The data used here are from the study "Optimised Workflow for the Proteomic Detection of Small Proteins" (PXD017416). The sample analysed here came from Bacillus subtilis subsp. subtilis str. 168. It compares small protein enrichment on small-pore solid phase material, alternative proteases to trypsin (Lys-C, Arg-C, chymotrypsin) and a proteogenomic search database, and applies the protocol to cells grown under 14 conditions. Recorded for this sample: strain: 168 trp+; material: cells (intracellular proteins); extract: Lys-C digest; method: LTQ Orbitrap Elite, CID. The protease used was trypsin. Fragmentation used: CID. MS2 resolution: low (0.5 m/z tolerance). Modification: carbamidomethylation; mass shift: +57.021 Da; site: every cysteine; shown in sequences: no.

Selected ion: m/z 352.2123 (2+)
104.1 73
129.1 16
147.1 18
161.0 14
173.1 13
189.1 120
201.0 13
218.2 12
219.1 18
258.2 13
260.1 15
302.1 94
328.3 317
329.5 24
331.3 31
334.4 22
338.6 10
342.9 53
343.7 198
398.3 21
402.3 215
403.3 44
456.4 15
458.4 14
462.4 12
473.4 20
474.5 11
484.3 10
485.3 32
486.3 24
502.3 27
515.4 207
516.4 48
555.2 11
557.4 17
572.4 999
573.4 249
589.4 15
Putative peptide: MGIALAK - 99%
Molecular formula: C31H58N8O8S
Calculated monoisotopic mass: 702.4098 Da
Error: +0.3 ppm
Matched intensity: 65%
Cleavages seen: 4 of 6
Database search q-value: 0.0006
Taxon: Bacillus subtilis
Neutral mass: 702.410 Da
Order not fixed by the main ion series: L5-K7
Assignments: y6 at 572.4 | y6+i at 573.4 | y4 at 402.3 | y5 at 515.4 | b2 at 189.1 | b3 at 302.1 | y5+i at 516.4 | y4+i at 403.3 | y3 at 331.3